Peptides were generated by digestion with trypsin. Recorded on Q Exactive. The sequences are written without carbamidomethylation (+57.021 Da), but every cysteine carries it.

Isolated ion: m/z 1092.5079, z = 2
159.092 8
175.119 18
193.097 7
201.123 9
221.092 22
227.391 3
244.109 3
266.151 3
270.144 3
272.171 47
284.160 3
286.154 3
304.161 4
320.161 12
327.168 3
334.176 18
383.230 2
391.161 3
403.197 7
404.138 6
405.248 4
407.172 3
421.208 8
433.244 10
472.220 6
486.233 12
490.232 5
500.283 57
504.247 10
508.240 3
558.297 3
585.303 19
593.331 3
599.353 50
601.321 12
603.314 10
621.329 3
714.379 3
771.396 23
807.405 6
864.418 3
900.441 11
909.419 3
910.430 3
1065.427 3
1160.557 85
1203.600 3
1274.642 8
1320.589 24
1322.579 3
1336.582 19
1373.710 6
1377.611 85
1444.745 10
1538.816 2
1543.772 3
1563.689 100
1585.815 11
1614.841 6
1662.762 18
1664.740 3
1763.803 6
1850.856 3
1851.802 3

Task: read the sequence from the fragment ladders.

The precursor at m/z 1092.5079 with charge 2+ has a neutral mass of 2183.001 Da.

From a start of water plus a proton (19.018), the y ions read from the C-terminal end:
y1 175.119: +156.101 = R
y2 304.161: +129.042 = E
y4 500.283: +196.122 = a gap (could be P + V, in either order)
y5 599.353: +99.070 = V
y6 714.379: +115.026 = D
y7 771.396: +57.017 = G
y8 900.441: +129.045 = E
y10 1160.557: +260.116 = a gap (could be L/I + M(+15.99), or P + Y, in either order)
y11 1320.589: +160.032 = C(+57.02)
y12 1377.611: +57.022 = G
y13 1563.689: +186.078 = W
y14 1662.762: +99.073 = V
y15 1763.803: +101.041 = T
Gap from the last y ion to MH+: 420.21 = a stretch of undetermined residues

b ions, from the N-terminus, starting at a proton (1.007):
b2 221.092: +220.085 = a gap (could be G + Y, in either order)
b3 334.176: +113.084 = L/I
b4 421.208: +87.032 = S
b6 621.329: +200.121 = a gap (could be L/I + S, or T + V, in either order)
b7 807.405: +186.076 = W
b8 864.418: +57.013 = G

From these steps alone: [gap 220.085]LSTVWGC[gap 260.116]EGDV[gap 196.122]ER. L stands for leucine or isoleucine, which have the same mass.

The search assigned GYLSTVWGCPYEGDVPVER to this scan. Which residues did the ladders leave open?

220.085: GY, 220.085 by calculation
260.116: PY, 260.116 by calculation
196.122: PV, 196.121 by calculation
Total: 2182.999 Da calculated, 2183.001 Da from the precursor.

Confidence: secure, 99%
Peak identities:
- 175.119: y1
- 304.161: y2
- 500.283: y4
- 599.353: y5
- 714.379: y6
- 771.396: y7
- 900.441: y8
- 1160.557: y10
- 1320.589: y11
- 1377.611: y12
- 1563.689: y13
- 1662.762: y14
- 1763.803: y15
- 221.092: b2
- 334.176: b3
- 421.208: b4
- 621.329: b6
- 807.405: b7
- 864.418: b8
- 286.154: y2-H2O
- 403.197: b4-H2O
- 504.247: b5-H2O
- 603.314: b6-H2O
- 193.097: a2
- 593.331: a6
- 201.123: int. LS
- 244.109: int. WG
- 404.138: int. WGC
- 159.092: immonium W